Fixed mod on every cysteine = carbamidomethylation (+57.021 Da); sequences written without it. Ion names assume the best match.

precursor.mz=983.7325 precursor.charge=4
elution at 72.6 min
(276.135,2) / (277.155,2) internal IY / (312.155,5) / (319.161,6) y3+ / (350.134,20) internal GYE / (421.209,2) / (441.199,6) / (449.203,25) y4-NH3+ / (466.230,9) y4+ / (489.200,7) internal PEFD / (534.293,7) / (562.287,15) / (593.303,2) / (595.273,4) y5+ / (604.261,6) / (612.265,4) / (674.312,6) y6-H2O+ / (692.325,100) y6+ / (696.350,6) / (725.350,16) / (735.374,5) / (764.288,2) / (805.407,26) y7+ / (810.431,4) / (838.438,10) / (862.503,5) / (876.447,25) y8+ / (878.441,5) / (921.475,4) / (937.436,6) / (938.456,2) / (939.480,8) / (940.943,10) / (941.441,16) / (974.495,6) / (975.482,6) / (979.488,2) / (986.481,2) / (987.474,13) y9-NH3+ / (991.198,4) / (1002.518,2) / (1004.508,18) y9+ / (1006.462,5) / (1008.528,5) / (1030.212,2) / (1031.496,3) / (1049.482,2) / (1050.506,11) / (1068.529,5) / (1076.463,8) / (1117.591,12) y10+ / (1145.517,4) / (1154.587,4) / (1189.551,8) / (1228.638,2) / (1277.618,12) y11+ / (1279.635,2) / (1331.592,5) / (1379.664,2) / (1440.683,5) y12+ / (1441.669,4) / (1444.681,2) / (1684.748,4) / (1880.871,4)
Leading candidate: (pyro)-QDKICLMAGGYEVIYLTEPVVEYCIQALPEFDGK (prob. 90%)
Modifications: cyclisation to pyroglutamate on the N-terminus | Share of listed intensity explained: 53% | Protein match: Putative endoplasmin-like protein (HSP90B2P, Q58FF3)

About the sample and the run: Taxonomy: Homo sapiens. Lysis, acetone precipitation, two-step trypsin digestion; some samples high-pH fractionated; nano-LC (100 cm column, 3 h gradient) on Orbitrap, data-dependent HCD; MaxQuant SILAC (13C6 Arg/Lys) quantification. Recorded for this sample: strain: HCA2-hTert; material: primary fibroblasts; genotype: ATG5 knockout; treatment: heavy SILAC labeling (13C6 Arg, 13C6 Lys); time: 4 days of labeling; medium: SILAC MEM with 15% dialyzed FBS; setting: confluent quiescent culture; fraction: 7. The enzyme used for digestion was trypsin. Fragmentation type: HCD.